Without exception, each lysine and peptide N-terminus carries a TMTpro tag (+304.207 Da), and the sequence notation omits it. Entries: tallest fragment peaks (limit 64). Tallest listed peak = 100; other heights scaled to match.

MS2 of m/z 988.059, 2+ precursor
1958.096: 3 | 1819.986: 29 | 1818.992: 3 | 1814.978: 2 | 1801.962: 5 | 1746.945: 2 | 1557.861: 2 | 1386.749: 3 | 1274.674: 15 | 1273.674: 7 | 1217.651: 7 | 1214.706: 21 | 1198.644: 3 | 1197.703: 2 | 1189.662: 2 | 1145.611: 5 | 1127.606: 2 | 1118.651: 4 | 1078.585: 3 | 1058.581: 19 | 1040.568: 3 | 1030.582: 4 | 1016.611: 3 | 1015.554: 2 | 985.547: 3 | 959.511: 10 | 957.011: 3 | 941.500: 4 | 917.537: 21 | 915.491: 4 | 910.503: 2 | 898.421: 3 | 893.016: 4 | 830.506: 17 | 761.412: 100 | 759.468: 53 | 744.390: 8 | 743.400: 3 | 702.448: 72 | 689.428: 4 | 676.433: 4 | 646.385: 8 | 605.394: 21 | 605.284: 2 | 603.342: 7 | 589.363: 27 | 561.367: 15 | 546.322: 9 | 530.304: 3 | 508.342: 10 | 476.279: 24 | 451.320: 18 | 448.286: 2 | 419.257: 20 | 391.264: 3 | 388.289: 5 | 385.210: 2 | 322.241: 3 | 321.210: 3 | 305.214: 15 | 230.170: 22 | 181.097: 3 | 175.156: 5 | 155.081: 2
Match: NGIGDPTVSAGPPGK - 0.99
Molecular formula: C74[13C]14H145N19[15N]4O27; Monoisotopic mass: 1974.1031 Da; Explained intensity: 76%; Backbone bonds with an ion: 13 of 14; From protein: Chitinase-like protein 4 (Chil4, Q91Z98); Species: Mus musculus; Neutral mass: 1974.103 Da
What each peak is:
m/z 155.081: internal GP
m/z 305.214: tag ion
m/z 385.210: internal PTVS
m/z 391.264: a1+
m/z 419.257: b1+
m/z 448.286: a2+
m/z 451.320: y1+
m/z 476.279: b2+
m/z 508.342: y2+
m/z 561.367: a3+
m/z 589.363: b3+
m/z 605.394: y3+
m/z 646.385: b4+
m/z 702.448: y4+
m/z 743.400: b5-H2O+
m/z 744.390: b5-NH3+
m/z 759.468: y5+
m/z 761.412: b5+
m/z 830.506: y6+
m/z 917.537: y7+
m/z 941.500: b7-H2O+
m/z 959.511: b7+
m/z 1016.611: y8+
m/z 1030.582: a8+
m/z 1040.568: b8-H2O+
m/z 1058.581: b8+
m/z 1127.606: b9-H2O+
m/z 1145.611: b9+
m/z 1198.644: b10-H2O+
m/z 1214.706: y10+
m/z 1273.674: b11+
m/z 1386.749: y12+

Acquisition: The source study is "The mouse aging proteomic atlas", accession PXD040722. The origin of the sample is Mus musculus. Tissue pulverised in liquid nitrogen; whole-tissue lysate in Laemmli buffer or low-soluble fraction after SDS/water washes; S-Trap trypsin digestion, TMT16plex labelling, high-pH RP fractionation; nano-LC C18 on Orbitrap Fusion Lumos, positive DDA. Sample conditions: strain: C57BL/6J; genotype: wild type; mixed in run: ages 6, 15, 24 and 30 months. The digest was prepared with trypsin. Instrument of acquisition: Orbitrap Fusion Lumos.